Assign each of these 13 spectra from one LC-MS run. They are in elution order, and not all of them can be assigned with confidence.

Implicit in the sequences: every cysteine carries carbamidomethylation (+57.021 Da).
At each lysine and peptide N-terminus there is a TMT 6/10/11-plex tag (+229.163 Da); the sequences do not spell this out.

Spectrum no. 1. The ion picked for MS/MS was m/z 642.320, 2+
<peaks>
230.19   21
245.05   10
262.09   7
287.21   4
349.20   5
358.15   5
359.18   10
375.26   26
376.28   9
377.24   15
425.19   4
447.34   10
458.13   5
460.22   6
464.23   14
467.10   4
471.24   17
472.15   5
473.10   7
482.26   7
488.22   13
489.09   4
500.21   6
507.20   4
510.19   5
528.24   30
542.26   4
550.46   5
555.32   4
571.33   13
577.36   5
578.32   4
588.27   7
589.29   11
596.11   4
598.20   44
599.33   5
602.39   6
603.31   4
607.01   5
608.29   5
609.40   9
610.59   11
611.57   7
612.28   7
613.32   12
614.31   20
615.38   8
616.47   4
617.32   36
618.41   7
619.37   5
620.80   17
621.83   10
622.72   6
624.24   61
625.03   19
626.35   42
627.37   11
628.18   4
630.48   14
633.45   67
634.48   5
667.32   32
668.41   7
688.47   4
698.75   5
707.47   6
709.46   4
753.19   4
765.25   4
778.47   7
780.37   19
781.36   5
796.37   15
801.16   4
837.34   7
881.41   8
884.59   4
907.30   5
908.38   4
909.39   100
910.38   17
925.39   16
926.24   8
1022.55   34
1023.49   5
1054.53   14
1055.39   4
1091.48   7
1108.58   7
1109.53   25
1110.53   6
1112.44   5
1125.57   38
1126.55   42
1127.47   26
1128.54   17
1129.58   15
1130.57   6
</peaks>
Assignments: {"262.09": "y2+", "375.26": "y3+", "667.32": "y5+", "796.37": "y6+", "925.39": "y7+", "359.18": "b1+", "488.22": "b2+", "617.32": "b3+", "780.37": "b4+", "909.39": "b5+", "1022.55": "b6+", "1109.53": "b7+", "245.05": "y2-NH3+", "778.47": "y6-H2O+", "471.24": "b2-NH3+", "1091.48": "b7-H2O+", "460.22": "a2+", "589.29": "a3+", "881.41": "a5+", "633.45": "p-H2O++", "376.28": "y3+ isotope", "472.15": "b2-NH3+ isotope", "489.09": "b2+ isotope", "618.41": "b3+ isotope", "668.41": "y5+ isotope", "781.36": "b4+ isotope", "910.38": "b5+ isotope", "926.24": "y7+ isotope", "1023.49": "b6+ isotope", "1110.53": "b7+ isotope"}
Likeliest peptide: EEEYEISR (99%)
Protein: Titin (Ttn, A2ASS6)
Order taken from the database: none

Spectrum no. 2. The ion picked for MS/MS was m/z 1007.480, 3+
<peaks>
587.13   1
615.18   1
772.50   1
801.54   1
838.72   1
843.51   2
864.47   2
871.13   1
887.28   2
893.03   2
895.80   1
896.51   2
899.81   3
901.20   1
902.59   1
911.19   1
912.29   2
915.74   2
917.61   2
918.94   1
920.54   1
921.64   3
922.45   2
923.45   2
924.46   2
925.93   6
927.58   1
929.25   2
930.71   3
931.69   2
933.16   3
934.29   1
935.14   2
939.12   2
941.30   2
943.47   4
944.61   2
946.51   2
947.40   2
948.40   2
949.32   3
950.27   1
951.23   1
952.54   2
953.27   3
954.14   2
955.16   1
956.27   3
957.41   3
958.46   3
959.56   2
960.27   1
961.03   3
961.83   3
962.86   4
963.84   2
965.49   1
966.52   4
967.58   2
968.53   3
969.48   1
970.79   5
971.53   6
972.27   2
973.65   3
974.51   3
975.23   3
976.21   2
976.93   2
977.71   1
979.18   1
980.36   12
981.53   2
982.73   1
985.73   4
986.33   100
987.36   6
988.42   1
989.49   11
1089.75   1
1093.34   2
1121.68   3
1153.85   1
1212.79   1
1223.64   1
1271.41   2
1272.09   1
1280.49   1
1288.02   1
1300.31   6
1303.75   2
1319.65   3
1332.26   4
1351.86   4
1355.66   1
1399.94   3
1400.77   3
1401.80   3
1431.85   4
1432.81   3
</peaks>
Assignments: -
Likeliest peptide: not identified

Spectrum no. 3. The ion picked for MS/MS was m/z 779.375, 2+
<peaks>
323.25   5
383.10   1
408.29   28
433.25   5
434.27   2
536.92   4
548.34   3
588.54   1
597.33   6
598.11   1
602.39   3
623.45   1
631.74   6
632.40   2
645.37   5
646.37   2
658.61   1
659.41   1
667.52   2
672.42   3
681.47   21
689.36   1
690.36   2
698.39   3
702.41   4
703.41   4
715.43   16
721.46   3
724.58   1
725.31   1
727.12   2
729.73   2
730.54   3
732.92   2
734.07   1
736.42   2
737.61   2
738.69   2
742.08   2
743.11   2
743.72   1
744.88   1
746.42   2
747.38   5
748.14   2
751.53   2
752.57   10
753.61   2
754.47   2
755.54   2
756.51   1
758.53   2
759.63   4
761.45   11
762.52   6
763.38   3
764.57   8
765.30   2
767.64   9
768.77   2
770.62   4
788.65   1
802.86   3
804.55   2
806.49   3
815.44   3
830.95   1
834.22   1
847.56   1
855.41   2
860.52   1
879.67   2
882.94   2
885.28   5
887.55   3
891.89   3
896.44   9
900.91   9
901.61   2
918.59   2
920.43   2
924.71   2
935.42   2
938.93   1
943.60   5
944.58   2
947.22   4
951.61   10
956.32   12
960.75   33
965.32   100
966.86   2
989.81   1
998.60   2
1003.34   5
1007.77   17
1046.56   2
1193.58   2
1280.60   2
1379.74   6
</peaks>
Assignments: {"956.32": "y8+", "602.39": "b4+", "703.41": "b5+", "1046.56": "b8+", "1193.58": "b9+", "1379.74": "b11+"}
Likeliest peptide: TGTLTTNQM[Oxidation]SVC (90%)
Order taken from the database: T1-L4, T6-Q8, S10-V11

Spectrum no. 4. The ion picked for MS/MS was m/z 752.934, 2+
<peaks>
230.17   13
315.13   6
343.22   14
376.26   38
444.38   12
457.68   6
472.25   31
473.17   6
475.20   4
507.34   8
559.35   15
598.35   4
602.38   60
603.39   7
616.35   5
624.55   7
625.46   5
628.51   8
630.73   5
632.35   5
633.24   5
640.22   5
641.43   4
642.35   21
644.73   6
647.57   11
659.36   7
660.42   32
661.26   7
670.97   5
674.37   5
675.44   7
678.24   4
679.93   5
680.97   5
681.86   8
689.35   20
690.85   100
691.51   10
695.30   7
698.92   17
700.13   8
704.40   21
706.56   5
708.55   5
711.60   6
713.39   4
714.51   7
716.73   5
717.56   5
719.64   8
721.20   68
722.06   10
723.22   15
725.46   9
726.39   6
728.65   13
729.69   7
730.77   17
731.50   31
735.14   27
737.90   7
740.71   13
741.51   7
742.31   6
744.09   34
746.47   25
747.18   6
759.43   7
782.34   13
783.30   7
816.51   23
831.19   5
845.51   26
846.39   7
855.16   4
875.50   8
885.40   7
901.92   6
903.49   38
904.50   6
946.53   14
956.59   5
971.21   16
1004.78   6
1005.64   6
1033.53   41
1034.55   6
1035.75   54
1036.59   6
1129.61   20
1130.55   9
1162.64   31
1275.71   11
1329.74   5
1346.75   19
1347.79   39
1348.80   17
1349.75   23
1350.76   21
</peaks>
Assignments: {"376.26": "y1+", "602.38": "y3+", "689.35": "y4+", "746.47": "y5+", "845.51": "y6+", "946.53": "y7+", "1033.53": "y8+", "1162.64": "y9+", "343.22": "b1+", "472.25": "b2+", "559.35": "b3+", "660.42": "b4+", "759.43": "b5+", "816.51": "b6+", "903.49": "b7+", "1129.61": "b9+", "642.35": "b4-H2O+", "444.38": "a2+", "632.35": "a4+", "875.50": "a7+", "744.09": "p-H2O++", "473.17": "b2+ isotope", "603.39": "y3+ isotope", "661.26": "b4+ isotope", "846.39": "y6+ isotope", "904.50": "b7+ isotope", "1034.55": "y8+ isotope", "1130.55": "b9+ isotope"}
Likeliest peptide: LESTVGSPEK (99%)
Protein: Histone acetyltransferase KAT8 (Kat8, Q9D1P2)
Order taken from the database: P8-E9

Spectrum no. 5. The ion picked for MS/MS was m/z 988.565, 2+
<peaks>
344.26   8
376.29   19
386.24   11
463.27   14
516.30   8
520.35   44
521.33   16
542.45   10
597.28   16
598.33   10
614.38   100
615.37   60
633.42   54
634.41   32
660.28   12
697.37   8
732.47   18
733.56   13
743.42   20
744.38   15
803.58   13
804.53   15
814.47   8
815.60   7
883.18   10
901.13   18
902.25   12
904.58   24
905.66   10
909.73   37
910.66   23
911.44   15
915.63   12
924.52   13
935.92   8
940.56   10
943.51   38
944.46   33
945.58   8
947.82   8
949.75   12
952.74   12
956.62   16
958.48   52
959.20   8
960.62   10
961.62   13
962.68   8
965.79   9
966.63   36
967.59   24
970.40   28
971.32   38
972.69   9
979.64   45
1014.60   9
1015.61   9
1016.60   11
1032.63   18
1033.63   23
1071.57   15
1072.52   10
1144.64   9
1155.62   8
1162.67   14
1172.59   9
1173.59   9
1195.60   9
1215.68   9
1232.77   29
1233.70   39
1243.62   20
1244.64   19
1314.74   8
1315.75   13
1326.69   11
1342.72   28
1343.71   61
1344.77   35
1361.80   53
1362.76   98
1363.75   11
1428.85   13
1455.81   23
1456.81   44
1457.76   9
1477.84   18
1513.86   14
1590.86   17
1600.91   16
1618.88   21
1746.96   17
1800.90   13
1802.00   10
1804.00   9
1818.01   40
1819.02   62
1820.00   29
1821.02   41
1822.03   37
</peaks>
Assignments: {"376.29": "y1+", "463.27": "y2+", "520.35": "y3+", "633.42": "y4+", "732.47": "y5+", "803.58": "y6+", "904.58": "y7+", "1032.63": "y8+", "1232.77": "y10+", "1361.80": "y11+", "386.24": "b1+", "614.38": "b3+", "743.42": "b4+", "814.47": "b5+", "943.51": "b6+", "1071.57": "b7+", "1172.59": "b8+", "1243.62": "b9+", "1342.72": "b10+", "1455.81": "b11+", "1014.60": "y8-H2O+", "1015.61": "y8-NH3+", "597.28": "b3-NH3+", "1155.62": "b8-NH3+", "1314.74": "a10+", "1144.64": "y9-NH3+ or a8+", "1215.68": "y10-NH3+ or a9+", "521.33": "y3+ isotope", "905.66": "y7+ isotope", "1072.52": "b7+ isotope", "1244.64": "b9+ isotope"}
Likeliest peptide: RLDEAEQTAVLGSK isolated at M+1 (55%) / RLDEAEQ[Deamidated]TAVLGSK (45%)
Either deamidation, or the instrument picked a heavier isotope.
Protein: Myosin, heavy chain 15 (Myh15, E9Q264)

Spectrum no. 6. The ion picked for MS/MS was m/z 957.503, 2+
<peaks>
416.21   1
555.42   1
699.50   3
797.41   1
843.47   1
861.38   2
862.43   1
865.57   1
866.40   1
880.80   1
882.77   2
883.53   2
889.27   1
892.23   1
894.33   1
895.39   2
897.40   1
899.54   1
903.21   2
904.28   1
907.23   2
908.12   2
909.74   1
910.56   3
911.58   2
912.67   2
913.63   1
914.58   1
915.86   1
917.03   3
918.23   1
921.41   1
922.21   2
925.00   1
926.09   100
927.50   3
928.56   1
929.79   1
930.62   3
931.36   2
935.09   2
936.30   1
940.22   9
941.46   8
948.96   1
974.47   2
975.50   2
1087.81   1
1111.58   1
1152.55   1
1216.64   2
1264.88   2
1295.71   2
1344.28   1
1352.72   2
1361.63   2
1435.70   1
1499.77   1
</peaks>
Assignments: {"699.50": "y7+", "940.22": "y10+", "861.38": "b7+", "974.47": "b8+", "862.43": "b7+ isotope"}
Likeliest peptide: GEM[Oxidation]GP[Oxidation]AGIP[Oxidation]GAP[Oxidation]GLIGAR (25%)

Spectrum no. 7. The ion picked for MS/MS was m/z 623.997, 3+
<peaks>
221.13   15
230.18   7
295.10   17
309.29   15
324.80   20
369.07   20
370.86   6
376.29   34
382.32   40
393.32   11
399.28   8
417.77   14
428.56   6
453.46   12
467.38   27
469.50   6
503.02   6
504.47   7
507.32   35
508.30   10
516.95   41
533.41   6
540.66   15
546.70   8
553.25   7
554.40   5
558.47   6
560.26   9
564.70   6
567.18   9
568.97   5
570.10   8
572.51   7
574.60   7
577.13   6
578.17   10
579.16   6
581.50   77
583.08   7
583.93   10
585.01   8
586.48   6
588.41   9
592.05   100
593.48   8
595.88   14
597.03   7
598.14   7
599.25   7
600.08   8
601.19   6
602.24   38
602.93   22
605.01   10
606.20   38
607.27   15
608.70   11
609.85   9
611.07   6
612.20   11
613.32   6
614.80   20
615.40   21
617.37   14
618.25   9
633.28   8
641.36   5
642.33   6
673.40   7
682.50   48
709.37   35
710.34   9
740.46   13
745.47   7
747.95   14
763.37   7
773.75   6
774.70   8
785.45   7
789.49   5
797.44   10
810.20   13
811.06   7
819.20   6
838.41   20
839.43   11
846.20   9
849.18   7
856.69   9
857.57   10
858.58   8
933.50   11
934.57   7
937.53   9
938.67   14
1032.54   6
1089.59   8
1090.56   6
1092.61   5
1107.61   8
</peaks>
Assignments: {"376.29": "y1+", "507.32": "y2+", "709.37": "y4+", "838.41": "y5+", "937.53": "y6+", "469.50": "y6++", "1107.61": "y8+", "612.20": "y9++", "533.41": "b2+", "324.80": "b3++", "763.37": "b4+", "382.32": "b4++", "417.77": "b5++", "933.50": "b6+", "467.38": "b6++", "1032.54": "b7+", "516.95": "b7++", "581.50": "b8++", "682.50": "b10++", "747.95": "b11++", "745.47": "b4-H2O+", "508.30": "y2+ isotope", "710.34": "y4+ isotope", "839.43": "y5+ isotope", "934.57": "b6+ isotope"}
Likeliest peptide: RFDDAVVQ[Deamidated]SDMK (99%)
Protein: Heat shock cognate 71 kDa protein (Hspa8, P63017)
Order taken from the database: R1-F2, S9-D10

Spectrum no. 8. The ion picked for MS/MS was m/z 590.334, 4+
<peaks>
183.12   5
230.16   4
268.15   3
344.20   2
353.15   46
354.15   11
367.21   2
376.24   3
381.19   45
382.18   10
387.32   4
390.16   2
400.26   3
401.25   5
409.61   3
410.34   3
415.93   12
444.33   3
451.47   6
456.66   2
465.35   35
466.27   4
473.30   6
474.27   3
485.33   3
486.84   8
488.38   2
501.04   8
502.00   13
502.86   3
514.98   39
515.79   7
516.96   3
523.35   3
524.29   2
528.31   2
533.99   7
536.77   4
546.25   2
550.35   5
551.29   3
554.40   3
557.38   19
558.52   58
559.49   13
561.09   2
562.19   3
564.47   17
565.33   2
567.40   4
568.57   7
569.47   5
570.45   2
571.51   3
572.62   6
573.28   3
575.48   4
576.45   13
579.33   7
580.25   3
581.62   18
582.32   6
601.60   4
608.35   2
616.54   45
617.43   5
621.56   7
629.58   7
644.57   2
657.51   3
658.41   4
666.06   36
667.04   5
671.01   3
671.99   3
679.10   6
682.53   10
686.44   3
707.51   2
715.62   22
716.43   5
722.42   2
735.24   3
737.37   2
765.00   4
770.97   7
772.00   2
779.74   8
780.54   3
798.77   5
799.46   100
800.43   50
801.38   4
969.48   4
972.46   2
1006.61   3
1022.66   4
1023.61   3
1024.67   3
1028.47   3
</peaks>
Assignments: {"376.24": "y1+", "415.93": "y3++", "502.00": "y5++", "616.54": "y7++", "666.06": "y8++", "715.62": "y9++", "367.21": "b1+", "557.38": "b2+", "465.35": "b5++", "1028.47": "b6+", "514.98": "b6++", "564.47": "b7++"}
Likeliest peptide: HW[Trp->Kynurenin]PFQVVNDGDKPK (90%)
Order taken from the database: P3-Q5, N8-D9, G10-D11, K12-P13

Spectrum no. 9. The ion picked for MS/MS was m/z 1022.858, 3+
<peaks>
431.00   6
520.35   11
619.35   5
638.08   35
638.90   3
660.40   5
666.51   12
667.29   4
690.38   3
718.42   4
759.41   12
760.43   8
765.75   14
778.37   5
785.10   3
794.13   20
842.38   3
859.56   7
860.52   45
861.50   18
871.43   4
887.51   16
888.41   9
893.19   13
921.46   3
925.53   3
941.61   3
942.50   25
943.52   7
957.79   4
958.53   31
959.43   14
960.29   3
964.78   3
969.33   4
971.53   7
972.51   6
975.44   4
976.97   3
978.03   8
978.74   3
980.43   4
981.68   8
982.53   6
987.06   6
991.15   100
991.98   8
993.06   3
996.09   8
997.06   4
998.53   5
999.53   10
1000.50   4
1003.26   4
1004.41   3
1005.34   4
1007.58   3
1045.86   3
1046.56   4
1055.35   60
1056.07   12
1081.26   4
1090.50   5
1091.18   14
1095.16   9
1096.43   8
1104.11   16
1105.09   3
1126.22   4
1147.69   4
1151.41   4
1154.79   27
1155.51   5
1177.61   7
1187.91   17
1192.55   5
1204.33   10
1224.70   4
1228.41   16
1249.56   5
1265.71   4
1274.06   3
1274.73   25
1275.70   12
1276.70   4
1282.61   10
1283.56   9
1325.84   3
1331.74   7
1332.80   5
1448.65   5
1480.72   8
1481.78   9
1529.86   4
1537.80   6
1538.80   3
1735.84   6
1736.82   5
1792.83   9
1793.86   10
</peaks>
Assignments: -
Likeliest peptide: no reliable match

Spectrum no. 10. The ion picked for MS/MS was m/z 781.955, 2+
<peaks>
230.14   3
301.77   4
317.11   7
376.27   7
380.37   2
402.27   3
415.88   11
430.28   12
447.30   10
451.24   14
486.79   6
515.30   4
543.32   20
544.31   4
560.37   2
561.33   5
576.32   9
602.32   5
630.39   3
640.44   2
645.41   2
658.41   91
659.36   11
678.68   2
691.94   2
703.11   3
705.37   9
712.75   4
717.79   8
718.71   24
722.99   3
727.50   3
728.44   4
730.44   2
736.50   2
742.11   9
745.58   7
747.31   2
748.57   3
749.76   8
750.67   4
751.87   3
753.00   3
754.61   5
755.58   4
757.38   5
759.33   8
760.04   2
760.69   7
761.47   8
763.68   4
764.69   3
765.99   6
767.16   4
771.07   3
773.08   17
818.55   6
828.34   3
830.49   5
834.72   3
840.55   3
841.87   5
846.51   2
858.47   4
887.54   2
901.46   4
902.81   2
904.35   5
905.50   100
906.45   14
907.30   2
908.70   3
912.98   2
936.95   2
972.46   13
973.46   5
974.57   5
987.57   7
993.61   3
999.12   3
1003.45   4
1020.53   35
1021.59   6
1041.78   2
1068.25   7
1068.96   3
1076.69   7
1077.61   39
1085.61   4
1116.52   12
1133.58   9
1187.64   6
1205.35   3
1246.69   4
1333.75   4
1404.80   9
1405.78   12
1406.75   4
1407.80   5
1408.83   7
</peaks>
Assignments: {"376.27": "y1+", "447.30": "y2+", "576.32": "y3+", "705.37": "y4+", "818.55": "y5+", "905.50": "y6+", "1020.53": "y7+", "1133.58": "y8+", "1246.69": "y9+", "317.11": "b1+", "430.28": "b2+", "543.32": "b3+", "658.41": "b4+", "858.47": "b6+", "987.57": "b7+", "1116.52": "b8+", "1187.64": "b9+", "887.54": "y6-H2O+", "1003.45": "y7-NH3+", "640.44": "b4-H2O+", "727.50": "b5-H2O+", "728.44": "b5-NH3+", "840.55": "b6-H2O+", "402.27": "a2+", "515.30": "a3+", "630.39": "a4+", "830.49": "a6+", "773.08": "p-H2O++", "544.31": "b3+ isotope", "659.36": "b4+ isotope", "906.45": "y6+ isotope", "1021.59": "y7+ isotope"}
Likeliest peptide: SLLN[Deamidated]SLEEAK (99%)
Protein: Clusterin (Clu, Q06890)
Order taken from the database: none

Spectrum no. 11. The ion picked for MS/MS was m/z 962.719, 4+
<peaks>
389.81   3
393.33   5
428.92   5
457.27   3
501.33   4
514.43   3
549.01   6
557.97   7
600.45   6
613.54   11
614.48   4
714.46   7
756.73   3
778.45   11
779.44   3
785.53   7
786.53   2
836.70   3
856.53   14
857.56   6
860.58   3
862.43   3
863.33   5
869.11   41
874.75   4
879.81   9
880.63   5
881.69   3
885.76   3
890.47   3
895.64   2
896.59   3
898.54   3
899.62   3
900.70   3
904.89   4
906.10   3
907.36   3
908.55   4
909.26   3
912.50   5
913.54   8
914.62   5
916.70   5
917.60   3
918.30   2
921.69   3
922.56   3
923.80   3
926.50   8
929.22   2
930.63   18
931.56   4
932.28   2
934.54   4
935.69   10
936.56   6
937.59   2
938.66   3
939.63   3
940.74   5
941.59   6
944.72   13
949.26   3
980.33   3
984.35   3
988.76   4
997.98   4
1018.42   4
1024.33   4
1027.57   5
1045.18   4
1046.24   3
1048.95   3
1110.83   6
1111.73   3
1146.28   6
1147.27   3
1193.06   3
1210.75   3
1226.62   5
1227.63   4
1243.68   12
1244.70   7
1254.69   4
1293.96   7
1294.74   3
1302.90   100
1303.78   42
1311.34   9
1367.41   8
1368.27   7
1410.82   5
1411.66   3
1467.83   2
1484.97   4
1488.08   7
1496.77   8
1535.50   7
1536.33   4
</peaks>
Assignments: {"778.45": "y8+", "879.81": "y16++", "1302.90": "y24++", "869.11": "y24+++", "1367.41": "y25++", "1467.83": "y27++", "501.33": "b3+", "600.45": "b4+", "714.46": "b5+", "785.53": "b6+", "856.53": "b7+", "913.54": "b8+", "1027.57": "b9+", "1243.68": "b11+", "1311.34": "b23++", "613.54": "b11-H2O++ or y12++", "779.44": "y8+ isotope", "786.53": "b6+ isotope", "857.56": "b7+ isotope", "914.62": "b8+ isotope", "1244.70": "b11+ isotope"}
Likeliest peptide: VTAVNAAGNSEPSEASNFISCREPSYTPGPPSAPR isolated at M+1 (95%)
Protein: Titin (Ttn, A2ASS6)
Order taken from the database: V1-A3, P12-I19, S20-E23, P24-T27, P28-R35

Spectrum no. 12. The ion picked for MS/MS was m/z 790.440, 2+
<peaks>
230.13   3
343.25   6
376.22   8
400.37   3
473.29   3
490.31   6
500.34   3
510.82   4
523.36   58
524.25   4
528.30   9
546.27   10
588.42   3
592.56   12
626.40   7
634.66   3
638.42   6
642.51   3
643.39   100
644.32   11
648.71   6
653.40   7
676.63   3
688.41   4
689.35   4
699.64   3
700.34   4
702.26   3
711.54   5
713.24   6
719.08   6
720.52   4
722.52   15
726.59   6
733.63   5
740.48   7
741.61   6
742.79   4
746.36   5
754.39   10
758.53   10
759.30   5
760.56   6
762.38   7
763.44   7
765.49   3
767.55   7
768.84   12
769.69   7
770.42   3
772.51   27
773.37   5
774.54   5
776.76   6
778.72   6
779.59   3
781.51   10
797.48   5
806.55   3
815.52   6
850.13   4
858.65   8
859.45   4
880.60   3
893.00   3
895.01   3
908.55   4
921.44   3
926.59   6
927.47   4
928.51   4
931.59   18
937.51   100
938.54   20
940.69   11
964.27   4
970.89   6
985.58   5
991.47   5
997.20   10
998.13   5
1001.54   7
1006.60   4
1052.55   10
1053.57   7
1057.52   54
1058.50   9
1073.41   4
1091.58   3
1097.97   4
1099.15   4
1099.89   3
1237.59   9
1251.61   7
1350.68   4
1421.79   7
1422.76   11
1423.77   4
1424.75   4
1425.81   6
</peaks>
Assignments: {"376.22": "y1+", "523.36": "y2+", "638.42": "y3+", "767.55": "y4+", "937.51": "y6+", "1052.55": "y7+", "1237.59": "y9+", "343.25": "b1+", "400.37": "b2+", "528.30": "b3+", "643.39": "b4+", "700.34": "b5+", "1057.52": "b8+", "626.40": "b4-NH3+", "500.34": "a3+", "781.51": "p-H2O++", "524.25": "y2+ isotope", "644.32": "b4+ isotope", "938.54": "y6+ isotope", "1053.57": "y7+ isotope", "1058.50": "b8+ isotope"}
Likeliest peptide: LGQN[Deamidated]GIEDFK (99%)
Order taken from the database: none

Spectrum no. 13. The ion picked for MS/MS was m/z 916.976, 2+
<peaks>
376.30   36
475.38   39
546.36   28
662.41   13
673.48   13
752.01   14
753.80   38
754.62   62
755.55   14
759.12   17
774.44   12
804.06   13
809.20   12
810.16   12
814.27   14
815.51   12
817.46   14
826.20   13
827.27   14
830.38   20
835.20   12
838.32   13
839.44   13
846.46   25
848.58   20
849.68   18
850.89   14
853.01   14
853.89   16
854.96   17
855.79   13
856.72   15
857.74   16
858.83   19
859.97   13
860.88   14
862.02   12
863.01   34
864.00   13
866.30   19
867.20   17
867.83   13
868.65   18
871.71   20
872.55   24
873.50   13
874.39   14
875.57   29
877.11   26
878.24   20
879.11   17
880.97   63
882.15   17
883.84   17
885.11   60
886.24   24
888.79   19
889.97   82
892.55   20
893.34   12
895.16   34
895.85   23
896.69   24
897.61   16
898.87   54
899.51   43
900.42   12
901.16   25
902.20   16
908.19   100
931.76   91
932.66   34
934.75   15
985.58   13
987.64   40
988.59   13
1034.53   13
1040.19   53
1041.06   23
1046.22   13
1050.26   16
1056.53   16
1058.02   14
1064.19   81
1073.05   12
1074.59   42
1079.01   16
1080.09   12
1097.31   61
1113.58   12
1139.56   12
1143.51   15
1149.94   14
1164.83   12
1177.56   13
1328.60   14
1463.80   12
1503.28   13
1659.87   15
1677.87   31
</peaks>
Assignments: {"662.41": "y5+", "846.46": "y7+", "1177.56": "y10+", "872.55": "b6+", "987.64": "b7+", "1074.59": "b8+", "1463.80": "b11+", "1677.87": "b13+", "1056.53": "b8-H2O+", "1659.87": "b13-H2O+", "908.19": "p-H2O++", "873.50": "b6+ isotope", "988.59": "b7+ isotope"}
Likeliest peptide: VLTLSEDSPYETLH (70%)

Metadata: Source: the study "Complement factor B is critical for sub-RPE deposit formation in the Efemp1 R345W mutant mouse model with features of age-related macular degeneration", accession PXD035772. Biological source: Mus musculus. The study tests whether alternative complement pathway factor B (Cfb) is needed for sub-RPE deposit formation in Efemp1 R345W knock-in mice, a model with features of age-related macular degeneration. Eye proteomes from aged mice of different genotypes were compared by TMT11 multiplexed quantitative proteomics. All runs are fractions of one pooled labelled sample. The enzyme used for digestion was trypsin. Recorded with CID fragmentation (instrument: Orbitrap Fusion Lumos). Low-resolution MS/MS; allow 0.5 m/z on fragment masses.